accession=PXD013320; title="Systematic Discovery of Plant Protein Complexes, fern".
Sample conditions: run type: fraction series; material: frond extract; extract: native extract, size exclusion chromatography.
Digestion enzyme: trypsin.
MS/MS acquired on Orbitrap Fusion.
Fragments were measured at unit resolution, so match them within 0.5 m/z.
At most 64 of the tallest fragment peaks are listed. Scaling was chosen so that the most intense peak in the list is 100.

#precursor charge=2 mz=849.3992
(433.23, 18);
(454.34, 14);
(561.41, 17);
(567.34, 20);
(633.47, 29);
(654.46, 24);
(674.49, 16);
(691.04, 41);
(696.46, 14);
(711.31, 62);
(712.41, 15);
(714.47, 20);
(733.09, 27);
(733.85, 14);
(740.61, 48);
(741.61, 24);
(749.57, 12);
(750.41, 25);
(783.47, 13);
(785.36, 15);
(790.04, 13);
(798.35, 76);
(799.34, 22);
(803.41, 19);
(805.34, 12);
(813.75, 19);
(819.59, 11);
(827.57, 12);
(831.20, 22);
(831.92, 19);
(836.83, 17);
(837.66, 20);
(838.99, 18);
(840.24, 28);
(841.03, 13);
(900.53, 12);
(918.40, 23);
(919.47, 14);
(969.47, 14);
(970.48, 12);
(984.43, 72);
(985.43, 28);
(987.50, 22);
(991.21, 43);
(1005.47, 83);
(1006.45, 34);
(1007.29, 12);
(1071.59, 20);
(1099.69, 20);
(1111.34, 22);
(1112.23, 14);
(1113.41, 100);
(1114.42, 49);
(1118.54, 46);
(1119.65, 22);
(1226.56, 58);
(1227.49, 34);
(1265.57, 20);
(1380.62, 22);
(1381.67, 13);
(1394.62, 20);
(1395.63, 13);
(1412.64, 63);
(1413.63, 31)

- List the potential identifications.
  #1 WVSVIEWSGSDNYR (near certain)

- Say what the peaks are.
  711.31 is y6 | 798.35 is y7 | 984.43 is y8 | 1113.41 is y9 | 1226.56 is y10 | 1412.64 is y12 | 714.47 is b6 | 900.53 is b7 | 987.50 is b8 | 1394.62 is y12-H2O | 454.34 is b4-H2O | 696.46 is b6-H2O | 969.47 is b8-H2O | 567.34 is b5-H2O or y4 | 712.41 is y6 M+1 | 799.34 is y7 M+1 | 985.43 is y8 M+1 | 1114.42 is y9 M+1 | 1227.49 is y10 M+1 | 1413.63 is y12 M+1

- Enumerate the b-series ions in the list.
  b6, b7 and b8.

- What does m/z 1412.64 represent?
  It is y12 at m/z 1412.64: the last 12 residues (SVIEWSGSDNYR), charge 1+.